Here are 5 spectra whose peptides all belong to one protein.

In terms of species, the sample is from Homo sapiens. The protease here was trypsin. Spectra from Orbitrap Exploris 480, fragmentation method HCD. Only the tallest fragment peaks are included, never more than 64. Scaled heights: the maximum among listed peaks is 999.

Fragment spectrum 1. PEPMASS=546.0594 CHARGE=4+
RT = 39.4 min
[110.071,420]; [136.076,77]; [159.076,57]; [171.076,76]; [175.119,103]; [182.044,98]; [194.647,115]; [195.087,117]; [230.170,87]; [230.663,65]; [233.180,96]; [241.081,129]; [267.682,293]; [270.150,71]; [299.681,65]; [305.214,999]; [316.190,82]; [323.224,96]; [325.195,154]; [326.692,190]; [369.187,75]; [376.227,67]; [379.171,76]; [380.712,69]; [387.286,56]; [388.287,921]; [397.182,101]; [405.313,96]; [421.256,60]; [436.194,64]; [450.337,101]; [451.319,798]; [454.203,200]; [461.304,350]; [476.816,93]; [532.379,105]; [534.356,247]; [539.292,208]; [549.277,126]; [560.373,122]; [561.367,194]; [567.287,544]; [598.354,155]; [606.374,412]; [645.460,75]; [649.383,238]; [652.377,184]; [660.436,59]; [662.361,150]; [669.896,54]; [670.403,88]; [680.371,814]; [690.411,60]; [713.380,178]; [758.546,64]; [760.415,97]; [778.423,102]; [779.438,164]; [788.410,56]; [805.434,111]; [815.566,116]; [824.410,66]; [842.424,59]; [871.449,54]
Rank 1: TGTHGLLVK[TMTpro]QEDM[Oxidation]K[TMTpro] - 0.99
Fragment ions: y1 at 451.319, y2 at 598.354, y2^2 at 299.681, y3 at 713.380, y4 at 842.424, b2 at 159.076, b4 at 397.182, b5 at 454.203, b6 at 567.287, b7 at 680.371, b8 at 779.438, b9^2 at 606.374, b10^2 at 670.403, y2-64 at 534.356, y2-64^2 at 267.682, y3-64 at 649.383, y4-64 at 778.423, y4-18 at 824.410, b4-18 at 379.171, b5-18 at 436.194, b6-18 at 549.277, b7-18 at 662.361, a4 at 369.187, a6 at 539.292, a7 at 652.377, int(HGLL) at 421.256, int(LVK[TMTpro]) at 645.460, int(VK[TMTpro]Q) at 660.436, int(K[TMTpro]QE) at 690.411, int(LLVK[TMTpro]) at 758.546, int(K[TMTpro]QED) at 805.434, imm(H) at 110.071, whole tag at 305.214

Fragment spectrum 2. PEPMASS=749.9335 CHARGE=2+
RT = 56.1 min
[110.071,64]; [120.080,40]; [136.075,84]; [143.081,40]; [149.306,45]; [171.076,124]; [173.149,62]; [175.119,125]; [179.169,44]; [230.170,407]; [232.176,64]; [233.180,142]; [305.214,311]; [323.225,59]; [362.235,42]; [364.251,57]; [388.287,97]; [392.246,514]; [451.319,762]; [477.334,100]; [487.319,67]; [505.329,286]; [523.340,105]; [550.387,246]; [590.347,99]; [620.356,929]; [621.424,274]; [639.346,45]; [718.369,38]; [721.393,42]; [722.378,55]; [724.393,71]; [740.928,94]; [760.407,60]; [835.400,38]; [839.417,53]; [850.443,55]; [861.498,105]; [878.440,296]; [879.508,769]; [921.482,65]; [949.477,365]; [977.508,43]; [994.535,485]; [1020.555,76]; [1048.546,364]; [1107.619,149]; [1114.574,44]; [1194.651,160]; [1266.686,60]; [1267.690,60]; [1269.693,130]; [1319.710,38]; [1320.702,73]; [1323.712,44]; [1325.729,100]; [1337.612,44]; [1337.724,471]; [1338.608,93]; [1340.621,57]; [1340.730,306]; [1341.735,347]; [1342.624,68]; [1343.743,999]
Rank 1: [TMTpro]-SLN[Deamidated]EEAVK[TMTpro] - 0.99
Fragment ions: y1 at 451.319, y2 at 550.387, y3 at 621.424, y5 at 879.508, y6 at 994.535, y7 at 1107.619, b1 at 392.246, b2 at 505.329, b3 at 620.356, b5 at 878.440, b6 at 949.477, b7 at 1048.546, y5-18 at 861.498, y6-17 at 977.508, b2-18 at 487.319, a1 at 364.251, a2 at 477.334, a5 at 850.443, a6 at 921.482, a7 at 1020.555, precursor-18^2 at 740.928, whole tag at 305.214

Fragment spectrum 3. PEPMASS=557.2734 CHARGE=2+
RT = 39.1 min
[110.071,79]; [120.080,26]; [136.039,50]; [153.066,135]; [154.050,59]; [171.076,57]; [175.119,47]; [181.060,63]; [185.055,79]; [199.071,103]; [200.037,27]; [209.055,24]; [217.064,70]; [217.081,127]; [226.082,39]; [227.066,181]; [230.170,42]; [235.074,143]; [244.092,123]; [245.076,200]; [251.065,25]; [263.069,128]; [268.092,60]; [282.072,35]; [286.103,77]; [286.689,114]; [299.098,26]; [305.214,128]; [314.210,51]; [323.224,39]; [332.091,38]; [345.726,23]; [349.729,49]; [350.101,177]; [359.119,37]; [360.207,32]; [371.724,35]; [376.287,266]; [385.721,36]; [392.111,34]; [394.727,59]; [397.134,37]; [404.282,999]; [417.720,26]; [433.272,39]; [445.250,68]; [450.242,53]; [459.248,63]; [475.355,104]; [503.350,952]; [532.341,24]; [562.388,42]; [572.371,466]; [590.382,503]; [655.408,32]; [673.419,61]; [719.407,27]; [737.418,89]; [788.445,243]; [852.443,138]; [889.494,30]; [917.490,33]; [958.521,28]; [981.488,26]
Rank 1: [TMTpro]-VVSM[Oxidation]DEN - 0.98
Fragment ions: b1 at 404.282, b2 at 503.350, b3 at 590.382, b4 at 737.418, b5 at 852.443, b6 at 981.488, y2-18 at 244.092, y2-17 at 245.076, y3-18 at 359.119, b3-18 at 572.371, b4-64 at 673.419, b4-18 at 719.407, b5-64 at 788.445, b6-64 at 917.490, a1 at 376.287, a2 at 475.355, a3 at 562.388, int(SM[Oxidation]-18) at 217.064, int(SM[Oxidation]) at 235.074, int(M[Oxidation]D) at 263.069, int(SM[Oxidation]D-18) at 332.091, int(SM[Oxidation]D) at 350.101, int(M[Oxidation]DE) at 392.111, whole tag at 305.214

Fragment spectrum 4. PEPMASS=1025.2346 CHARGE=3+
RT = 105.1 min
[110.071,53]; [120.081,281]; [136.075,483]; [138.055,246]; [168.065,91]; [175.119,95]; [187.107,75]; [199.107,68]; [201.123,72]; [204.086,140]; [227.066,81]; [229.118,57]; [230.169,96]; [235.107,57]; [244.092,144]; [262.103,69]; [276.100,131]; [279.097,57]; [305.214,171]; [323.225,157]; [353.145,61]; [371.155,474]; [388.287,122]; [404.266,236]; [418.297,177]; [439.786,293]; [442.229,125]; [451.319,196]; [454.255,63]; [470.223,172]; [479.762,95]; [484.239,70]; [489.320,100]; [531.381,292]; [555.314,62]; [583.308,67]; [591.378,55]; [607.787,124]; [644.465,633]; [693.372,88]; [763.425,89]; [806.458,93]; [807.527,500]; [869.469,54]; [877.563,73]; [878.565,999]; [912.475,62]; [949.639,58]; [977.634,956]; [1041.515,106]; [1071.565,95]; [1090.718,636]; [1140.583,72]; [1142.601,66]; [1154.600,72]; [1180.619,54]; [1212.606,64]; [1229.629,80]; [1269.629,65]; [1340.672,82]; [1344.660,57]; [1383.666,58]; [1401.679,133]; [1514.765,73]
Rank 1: [TMTpro]-LLIYAVLPTGDVIGDSAK[TMTpro]YDVEN - 0.99
Fragment ions: y2 at 262.103, y6 at 1071.565, y7 at 1142.601, y8 at 1229.629, y9 at 1344.660, y10 at 1401.679, y11 at 1514.765, b1 at 418.297, b2 at 531.381, b3 at 644.465, b4 at 807.527, b5 at 878.565, b6 at 977.634, b7 at 1090.718, y2-18 at 244.092, y8-17 at 1212.606, y10-18 at 1383.666, a6 at 949.639, int(PT) at 199.107, int(VE-28) at 201.123, int(VE) at 229.118, int(YA) at 235.107, int(YD) at 279.097, int(PTGD) at 371.155, int(PTGDV) at 470.223, int(PTGDVI) at 583.308, int(SAK[TMTpro]) at 591.378, imm(Y) at 136.075, whole tag at 305.214

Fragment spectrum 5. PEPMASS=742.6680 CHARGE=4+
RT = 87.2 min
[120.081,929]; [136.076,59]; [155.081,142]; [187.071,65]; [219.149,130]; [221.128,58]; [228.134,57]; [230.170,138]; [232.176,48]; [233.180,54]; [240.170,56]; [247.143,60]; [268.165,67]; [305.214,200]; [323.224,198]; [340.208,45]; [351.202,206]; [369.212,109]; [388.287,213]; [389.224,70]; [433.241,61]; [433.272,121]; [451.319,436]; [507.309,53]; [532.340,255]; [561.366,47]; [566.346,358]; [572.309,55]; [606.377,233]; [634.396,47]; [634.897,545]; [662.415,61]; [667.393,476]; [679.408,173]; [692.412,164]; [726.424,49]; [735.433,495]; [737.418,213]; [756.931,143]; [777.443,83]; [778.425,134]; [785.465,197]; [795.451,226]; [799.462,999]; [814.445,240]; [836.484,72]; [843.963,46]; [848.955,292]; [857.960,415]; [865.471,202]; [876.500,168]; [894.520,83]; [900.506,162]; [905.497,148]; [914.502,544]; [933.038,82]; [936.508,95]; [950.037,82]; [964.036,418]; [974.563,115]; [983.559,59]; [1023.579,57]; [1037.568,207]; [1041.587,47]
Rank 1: [TMTpro]-TTVMVK[TMTpro]N[Deamidated]EDSLVFVQTDK[TMTpro] - 0.99
Fragment ions: y1 at 451.319, y2 at 566.346, y3 at 667.393, y4 at 795.451, y5 at 894.520, y6 at 1041.587, b2 at 507.309, b3 at 606.377, b4 at 737.418, b5 at 836.484, b6^2 at 634.897, b7^2 at 692.412, b8^2 at 756.931, b9^2 at 814.445, b10^2 at 857.960, b11^2 at 914.502, b12^2 at 964.036, b13^2 at 1037.568, y4-18 at 777.443, y4-17 at 778.425, y4-18^2 at 389.224, y5-18 at 876.500, y6-18 at 1023.579, b10-18^2 at 848.955, b11-18^2 at 905.497, int(VF-28) at 219.149, int(VQ) at 228.134, int(VF) at 247.143, imm(F) at 120.081, whole tag at 305.214

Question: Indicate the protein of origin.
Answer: Alpha-2-macroglobulin (A2M, P01023).

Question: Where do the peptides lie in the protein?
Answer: TTVMVKNEDSLVFVQTDK (118-135), VVSMDEN (148-154), TGTHGLLVKQEDMK (508-521), LLIYAVLPTGDVIGDSAKYDVEN (540-562), SLNEEAVK (1169-1176).

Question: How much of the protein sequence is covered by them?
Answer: 70 of 1474 residues; coverage 5%.